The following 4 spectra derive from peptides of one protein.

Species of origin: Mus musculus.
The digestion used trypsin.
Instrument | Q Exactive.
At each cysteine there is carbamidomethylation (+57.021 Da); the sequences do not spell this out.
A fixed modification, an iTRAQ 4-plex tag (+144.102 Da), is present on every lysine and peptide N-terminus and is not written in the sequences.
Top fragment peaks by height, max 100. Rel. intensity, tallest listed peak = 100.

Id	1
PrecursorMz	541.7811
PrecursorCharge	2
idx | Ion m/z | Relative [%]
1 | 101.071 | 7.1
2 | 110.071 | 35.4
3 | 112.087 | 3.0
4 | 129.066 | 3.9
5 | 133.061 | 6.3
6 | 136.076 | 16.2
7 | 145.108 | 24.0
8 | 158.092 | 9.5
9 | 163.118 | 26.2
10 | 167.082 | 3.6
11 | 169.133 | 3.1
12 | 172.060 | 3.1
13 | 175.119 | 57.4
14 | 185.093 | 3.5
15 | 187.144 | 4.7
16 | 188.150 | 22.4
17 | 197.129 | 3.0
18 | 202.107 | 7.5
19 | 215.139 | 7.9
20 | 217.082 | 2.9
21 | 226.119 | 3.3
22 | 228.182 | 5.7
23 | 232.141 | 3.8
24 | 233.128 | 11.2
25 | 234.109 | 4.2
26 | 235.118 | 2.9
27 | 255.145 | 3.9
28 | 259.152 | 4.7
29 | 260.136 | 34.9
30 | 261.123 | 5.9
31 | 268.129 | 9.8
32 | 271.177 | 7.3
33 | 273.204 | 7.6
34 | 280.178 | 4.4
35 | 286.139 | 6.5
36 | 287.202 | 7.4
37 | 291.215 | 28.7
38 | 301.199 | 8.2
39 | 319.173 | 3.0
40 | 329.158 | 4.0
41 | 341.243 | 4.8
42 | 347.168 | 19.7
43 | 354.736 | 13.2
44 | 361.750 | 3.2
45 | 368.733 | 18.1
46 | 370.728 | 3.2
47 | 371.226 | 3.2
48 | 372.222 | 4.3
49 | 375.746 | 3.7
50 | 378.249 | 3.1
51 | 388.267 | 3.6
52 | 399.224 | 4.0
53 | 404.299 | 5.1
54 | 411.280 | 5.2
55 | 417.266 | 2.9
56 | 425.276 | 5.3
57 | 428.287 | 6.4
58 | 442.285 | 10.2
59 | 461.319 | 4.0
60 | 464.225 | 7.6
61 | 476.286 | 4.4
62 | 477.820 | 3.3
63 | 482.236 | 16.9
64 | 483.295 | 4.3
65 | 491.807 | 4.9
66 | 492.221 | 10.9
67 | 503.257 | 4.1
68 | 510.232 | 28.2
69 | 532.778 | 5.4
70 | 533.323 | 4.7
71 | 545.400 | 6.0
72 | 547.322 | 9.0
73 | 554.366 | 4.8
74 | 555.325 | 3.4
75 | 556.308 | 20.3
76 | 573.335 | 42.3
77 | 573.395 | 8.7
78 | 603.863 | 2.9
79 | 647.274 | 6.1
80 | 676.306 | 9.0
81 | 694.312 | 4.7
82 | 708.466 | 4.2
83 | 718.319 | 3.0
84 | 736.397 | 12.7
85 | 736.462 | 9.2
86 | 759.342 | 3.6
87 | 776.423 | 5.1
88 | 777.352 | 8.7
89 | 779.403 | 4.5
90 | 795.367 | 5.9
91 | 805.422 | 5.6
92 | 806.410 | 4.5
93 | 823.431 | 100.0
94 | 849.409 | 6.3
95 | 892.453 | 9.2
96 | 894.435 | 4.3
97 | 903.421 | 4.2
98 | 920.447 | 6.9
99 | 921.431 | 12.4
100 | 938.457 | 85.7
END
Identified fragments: 175.119 y1 +R | 476.286 y4 +STL | 573.335 y5 +P | 736.397 y6 +Y | 823.431 y7 +S | 260.136 b1 +N[Deamidated] | 347.168 b2 +S | 510.232 b3 +Y | 694.312 b5 +PS | 795.367 b6 +T | 158.092 y1-17 | 271.177 y2-17 | 372.222 y3-17 | 555.325 y5-18 | 556.308 y5-17 | 805.422 y7-18 | 806.410 y7-17 | 329.158 b2-18 | 492.221 b3-18 | 676.306 b5-18 | 777.352 b6-18 | 232.141 a1 | 319.173 a2 | 482.236 a3 | 532.778 p-18^2 | 167.082 internal PS-18 | 185.093 internal PS | 187.144 internal TL-28 | 197.129 internal TL-18 | 215.139 internal TL | 233.128 internal YP-28 | 261.123 internal YP | 268.129 internal PST-18 | 286.139 internal PST | 399.224 internal PSTL | 112.087 imm R-17 | 136.076 imm Y | 145.108 whole tag
Interpretation: N[Deamidated]SYPSTLR (0.99)

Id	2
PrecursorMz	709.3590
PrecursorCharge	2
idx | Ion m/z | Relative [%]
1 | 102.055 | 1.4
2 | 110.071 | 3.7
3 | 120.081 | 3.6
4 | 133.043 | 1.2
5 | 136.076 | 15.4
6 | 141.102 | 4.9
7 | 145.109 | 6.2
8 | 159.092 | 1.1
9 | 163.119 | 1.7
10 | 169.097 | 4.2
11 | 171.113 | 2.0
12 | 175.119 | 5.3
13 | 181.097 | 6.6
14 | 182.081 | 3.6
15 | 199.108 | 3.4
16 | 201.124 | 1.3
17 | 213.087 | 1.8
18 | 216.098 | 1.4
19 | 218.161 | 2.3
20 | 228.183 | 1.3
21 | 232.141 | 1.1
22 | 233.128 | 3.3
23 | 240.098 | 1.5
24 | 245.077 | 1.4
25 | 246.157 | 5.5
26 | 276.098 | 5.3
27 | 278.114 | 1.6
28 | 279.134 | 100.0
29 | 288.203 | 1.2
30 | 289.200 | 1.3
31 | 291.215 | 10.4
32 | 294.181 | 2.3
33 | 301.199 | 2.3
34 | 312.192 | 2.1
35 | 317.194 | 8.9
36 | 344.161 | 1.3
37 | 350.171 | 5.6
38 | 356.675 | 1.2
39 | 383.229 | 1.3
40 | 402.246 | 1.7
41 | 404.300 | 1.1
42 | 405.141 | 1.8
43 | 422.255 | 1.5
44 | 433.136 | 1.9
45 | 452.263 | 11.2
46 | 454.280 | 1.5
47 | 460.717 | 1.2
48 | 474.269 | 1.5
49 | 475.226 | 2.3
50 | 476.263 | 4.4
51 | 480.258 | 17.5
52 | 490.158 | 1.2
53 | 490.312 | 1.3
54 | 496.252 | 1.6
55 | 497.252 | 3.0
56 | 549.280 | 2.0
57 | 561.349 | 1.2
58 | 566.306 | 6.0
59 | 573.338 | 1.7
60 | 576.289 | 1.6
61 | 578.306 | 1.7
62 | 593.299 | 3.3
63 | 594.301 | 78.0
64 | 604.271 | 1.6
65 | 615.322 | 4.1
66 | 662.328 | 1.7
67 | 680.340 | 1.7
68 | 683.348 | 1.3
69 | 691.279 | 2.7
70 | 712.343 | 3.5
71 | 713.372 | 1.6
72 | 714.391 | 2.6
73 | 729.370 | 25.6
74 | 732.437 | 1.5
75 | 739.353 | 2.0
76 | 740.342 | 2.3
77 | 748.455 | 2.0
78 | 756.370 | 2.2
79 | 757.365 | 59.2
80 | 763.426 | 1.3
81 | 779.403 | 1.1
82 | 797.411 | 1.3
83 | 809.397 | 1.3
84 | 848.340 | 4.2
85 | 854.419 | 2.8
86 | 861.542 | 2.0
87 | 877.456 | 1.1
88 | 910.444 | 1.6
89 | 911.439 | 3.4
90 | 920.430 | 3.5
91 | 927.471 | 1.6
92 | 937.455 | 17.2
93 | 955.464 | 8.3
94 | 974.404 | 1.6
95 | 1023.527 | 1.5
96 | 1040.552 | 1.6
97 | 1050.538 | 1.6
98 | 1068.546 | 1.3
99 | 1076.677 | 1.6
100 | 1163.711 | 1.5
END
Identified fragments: 182.081 y1 +Y | 279.134 y2 +P | 350.171 y3 +A | 246.157 b1 +T | 317.194 b2 +A | 480.258 b3 +Y | 594.301 b4 +N | 757.365 b5 +Y | 854.419 b6 +P | 955.464 b7 +T | 1068.546 b8 +L | 576.289 b4-18 | 739.353 b5-18 | 740.342 b5-17 | 937.455 b7-18 | 1050.538 b8-18 | 218.161 a1 | 289.200 a2 | 452.263 a3 | 566.306 a4 | 729.370 a5 | 927.471 a7 | 1040.552 a8 | 141.102 internal AP-28 | 169.097 internal AP | 171.113 internal PT-28 | 181.097 internal PT-18 | 199.108 internal PT | 278.114 internal YN | 294.181 internal PTL-18 | 312.192 internal PTL | 383.229 internal PTLA | 136.076 imm Y | 145.109 whole tag
Interpretation: TAYNYPTLAPY (0.99)

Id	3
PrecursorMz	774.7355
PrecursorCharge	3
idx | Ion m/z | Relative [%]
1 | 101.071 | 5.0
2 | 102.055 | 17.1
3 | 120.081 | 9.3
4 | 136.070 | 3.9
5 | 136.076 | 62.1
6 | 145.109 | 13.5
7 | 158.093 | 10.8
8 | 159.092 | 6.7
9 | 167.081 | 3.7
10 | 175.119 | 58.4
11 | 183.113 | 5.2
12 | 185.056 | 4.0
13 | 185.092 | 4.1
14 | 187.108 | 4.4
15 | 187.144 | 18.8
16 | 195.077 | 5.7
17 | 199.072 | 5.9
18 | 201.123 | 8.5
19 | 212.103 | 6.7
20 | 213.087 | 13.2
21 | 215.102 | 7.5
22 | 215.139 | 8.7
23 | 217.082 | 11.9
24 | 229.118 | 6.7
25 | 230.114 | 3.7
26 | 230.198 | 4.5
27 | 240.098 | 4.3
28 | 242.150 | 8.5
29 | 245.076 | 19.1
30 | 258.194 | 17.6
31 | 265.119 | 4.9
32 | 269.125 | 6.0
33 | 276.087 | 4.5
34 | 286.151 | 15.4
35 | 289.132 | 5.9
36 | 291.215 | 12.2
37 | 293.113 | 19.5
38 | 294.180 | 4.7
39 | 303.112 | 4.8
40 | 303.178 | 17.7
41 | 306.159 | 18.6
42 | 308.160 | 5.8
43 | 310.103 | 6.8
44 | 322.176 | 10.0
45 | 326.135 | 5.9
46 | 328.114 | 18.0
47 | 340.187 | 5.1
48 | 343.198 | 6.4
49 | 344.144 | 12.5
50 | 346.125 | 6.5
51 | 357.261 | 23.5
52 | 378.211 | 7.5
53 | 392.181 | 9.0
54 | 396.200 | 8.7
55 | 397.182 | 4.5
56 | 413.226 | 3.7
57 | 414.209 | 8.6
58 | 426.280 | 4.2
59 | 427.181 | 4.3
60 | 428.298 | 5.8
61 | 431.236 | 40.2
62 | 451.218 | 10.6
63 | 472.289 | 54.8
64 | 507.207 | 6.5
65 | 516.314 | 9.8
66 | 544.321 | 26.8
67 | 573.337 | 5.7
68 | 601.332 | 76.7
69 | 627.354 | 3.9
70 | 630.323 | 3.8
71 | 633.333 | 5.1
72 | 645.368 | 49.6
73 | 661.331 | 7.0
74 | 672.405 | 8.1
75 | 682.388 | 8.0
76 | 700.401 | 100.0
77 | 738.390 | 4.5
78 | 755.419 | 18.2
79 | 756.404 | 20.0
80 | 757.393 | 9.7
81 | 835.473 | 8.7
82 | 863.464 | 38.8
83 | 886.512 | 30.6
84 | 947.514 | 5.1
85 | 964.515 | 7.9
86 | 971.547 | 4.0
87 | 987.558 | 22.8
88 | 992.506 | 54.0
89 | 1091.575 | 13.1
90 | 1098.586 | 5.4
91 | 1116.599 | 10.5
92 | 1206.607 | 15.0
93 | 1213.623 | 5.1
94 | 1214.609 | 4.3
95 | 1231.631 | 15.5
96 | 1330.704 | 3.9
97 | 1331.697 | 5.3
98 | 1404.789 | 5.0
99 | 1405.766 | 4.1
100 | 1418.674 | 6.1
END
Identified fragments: 175.119 y1 +R | 303.178 y2 +Q | 431.236 y3 +Q | 544.321 y4 +L | 645.368 y5 +T | 886.512 y7 +IQ | 987.558 y8 +T | 1116.599 y9 +E | 1231.631 y10 +D | 1330.704 y11 +V | 258.194 b1 +L | 357.261 b2 +V | 472.289 b3 +N[Deamidated] | 601.332 b4 +E | 700.401 b5 +V | 863.464 b6 +Y | 992.506 b7 +E | 1091.575 b8 +V | 1206.607 b9 +D | 158.093 y1-17 | 286.151 y2-17 | 413.226 y3-18 | 414.209 y3-17 | 627.354 y5-18 | 755.419 y6-18 | 756.404 y6-17 | 378.211 y6-18^2 | 1098.586 y9-18 | 1213.623 y10-18 | 1214.609 y10-17 | 682.388 b5-18 | 1418.674 b11-18 | 230.198 a1 | 573.337 a4 | 672.405 a5 | 835.473 a6 | 964.515 a7 | 187.108 internal VN[Deamidated]-28 | 187.144 internal TI-28 | 201.123 internal EV-28 | 212.103 internal QT-18 | 215.102 internal VN[Deamidated] | 215.139 internal TI | 217.082 internal N[Deamidated]E-28 | 229.118 internal EV | 230.114 internal QT | 242.150 internal IQ | 245.076 internal N[Deamidated]E | 265.119 internal YE-28 | 293.113 internal YE | 326.135 internal VN[Deamidated]E-18 | 328.114 internal DET-18 | 343.198 internal TIQ | 344.144 internal VN[Deamidated]E | 346.125 internal DET | 392.181 internal EVY | 507.207 internal N[Deamidated]EVY | 101.071 imm Q | 102.055 imm E | 136.076 imm Y | 145.109 whole tag | 1331.697 y11 isotope
Interpretation: LVN[Deamidated]EVYEVDETIQTLQQR (0.99)

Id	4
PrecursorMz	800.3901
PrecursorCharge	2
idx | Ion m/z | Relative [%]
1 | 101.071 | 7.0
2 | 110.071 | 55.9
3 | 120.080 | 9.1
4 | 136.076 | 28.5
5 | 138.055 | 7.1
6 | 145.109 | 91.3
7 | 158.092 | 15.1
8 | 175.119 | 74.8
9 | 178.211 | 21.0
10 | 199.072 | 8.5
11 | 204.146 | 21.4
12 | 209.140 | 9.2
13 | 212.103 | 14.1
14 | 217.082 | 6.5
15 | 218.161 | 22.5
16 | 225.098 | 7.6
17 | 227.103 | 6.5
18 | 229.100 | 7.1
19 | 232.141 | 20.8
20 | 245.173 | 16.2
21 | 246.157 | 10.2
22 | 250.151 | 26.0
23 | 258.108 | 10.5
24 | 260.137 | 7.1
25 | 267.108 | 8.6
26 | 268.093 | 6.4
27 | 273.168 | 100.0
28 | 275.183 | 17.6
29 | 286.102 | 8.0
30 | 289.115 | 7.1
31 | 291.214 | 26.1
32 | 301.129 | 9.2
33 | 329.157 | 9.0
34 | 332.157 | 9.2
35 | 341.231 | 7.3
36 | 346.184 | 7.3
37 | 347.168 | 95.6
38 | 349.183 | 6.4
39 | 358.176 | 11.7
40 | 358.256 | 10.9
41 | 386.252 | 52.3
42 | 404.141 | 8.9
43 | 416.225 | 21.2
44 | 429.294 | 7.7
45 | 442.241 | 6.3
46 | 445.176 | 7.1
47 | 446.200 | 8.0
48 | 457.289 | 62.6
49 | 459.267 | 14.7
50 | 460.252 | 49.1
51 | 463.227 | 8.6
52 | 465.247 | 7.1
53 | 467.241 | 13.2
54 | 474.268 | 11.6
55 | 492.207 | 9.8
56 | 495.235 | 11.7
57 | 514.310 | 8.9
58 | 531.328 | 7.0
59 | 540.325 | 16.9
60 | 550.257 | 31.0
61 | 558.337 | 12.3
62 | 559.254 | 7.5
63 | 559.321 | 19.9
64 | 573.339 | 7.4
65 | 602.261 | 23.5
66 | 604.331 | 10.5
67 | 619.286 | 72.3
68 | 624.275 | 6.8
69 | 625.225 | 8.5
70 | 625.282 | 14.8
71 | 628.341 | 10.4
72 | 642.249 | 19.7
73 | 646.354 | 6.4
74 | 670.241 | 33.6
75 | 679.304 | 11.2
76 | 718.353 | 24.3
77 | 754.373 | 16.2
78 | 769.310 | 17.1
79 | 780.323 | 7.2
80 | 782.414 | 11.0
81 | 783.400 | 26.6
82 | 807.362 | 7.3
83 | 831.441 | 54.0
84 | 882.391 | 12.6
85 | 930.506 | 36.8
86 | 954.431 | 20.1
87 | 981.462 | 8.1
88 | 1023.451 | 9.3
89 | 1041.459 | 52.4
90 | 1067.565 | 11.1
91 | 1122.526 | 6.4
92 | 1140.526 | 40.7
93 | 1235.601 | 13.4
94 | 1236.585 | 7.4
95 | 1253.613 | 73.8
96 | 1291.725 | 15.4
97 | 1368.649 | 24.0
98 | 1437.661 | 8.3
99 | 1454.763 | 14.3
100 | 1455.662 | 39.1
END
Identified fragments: 175.119 y1 +R | 349.183 y3 +SS | 463.227 y4 +N | 550.257 y5 +S | 679.304 y6 +E | 807.362 y7 +Q | 954.431 y8 +F | 1041.459 y9 +S | 1140.526 y10 +V | 1253.613 y11 +L | 1368.649 y12 +N[Deamidated] | 232.141 b1 +S | 347.168 b2 +N[Deamidated] | 460.252 b3 +L | 559.321 b4 +V | 646.354 b5 +S | 158.092 y1-17 | 332.157 y3-17 | 446.200 y4-17 | 1023.451 y9-18 | 1122.526 y10-18 | 1235.601 y11-18 | 1236.585 y11-17 | 329.157 b2-18 | 442.241 b3-18 | 628.341 b5-18 | 204.146 a1 | 531.328 a4 | 289.115 internal SNS | 492.207 internal SFQE | 101.071 imm Q | 120.080 imm F | 145.109 whole tag
Interpretation: SN[Deamidated]LVSFQESNSSR (0.99)

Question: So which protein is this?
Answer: Tektin-3 (Tekt3, Q6X6Z7).

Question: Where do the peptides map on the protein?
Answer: TAYNYPTLAPY (58-68), SNLVSFQESNSSR (102-114), LVNEVYEVDETIQTLQQR (420-437), NSYPSTLR (478-485).

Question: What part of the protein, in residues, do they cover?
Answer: A total of 50 of 490 residues (10%).